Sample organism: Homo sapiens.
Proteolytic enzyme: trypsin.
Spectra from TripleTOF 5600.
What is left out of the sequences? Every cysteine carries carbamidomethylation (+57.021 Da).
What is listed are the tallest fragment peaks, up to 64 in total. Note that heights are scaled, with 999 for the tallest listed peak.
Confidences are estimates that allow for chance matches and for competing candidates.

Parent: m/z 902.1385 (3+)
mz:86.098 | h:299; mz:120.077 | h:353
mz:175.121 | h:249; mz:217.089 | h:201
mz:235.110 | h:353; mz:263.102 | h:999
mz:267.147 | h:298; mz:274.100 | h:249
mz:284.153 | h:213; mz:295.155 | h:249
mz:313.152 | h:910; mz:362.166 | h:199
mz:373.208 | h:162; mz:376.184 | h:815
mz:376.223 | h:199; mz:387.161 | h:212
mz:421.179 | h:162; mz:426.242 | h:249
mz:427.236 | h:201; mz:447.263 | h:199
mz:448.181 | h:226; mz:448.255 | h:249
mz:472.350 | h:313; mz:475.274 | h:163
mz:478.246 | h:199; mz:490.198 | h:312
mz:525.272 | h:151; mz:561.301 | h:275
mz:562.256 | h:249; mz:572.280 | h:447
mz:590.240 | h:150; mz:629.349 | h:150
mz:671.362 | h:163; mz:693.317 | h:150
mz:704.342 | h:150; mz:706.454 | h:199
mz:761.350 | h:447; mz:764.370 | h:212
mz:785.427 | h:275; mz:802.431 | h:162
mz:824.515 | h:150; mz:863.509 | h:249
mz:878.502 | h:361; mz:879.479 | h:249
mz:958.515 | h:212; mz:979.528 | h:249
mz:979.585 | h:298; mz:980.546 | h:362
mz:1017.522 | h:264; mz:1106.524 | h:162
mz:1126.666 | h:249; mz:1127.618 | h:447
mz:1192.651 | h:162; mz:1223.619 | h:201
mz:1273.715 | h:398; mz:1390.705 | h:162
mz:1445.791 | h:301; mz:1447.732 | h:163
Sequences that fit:
- FDLVPVPTNLYGDFFTGDAYVILK (confidence 90%)
Modified residues: none; Monoisotopic mass: 2703.3836 Da; Precursor error: +3.7 ppm; Backbone bonds with an ion: 7 of 23; Measured neutral mass: 2703.394 Da
Peak annotations: 472.350 = y4; 706.454 = y6; 878.502 = y8; 979.528 = y9; 1017.522 = y18^2; 263.102 = b2; 376.184 = b3; 235.110 = a2; 313.152 = int PTN; 376.223 = int YVI; 447.263 = int AYVI; 86.098 = immonium L/I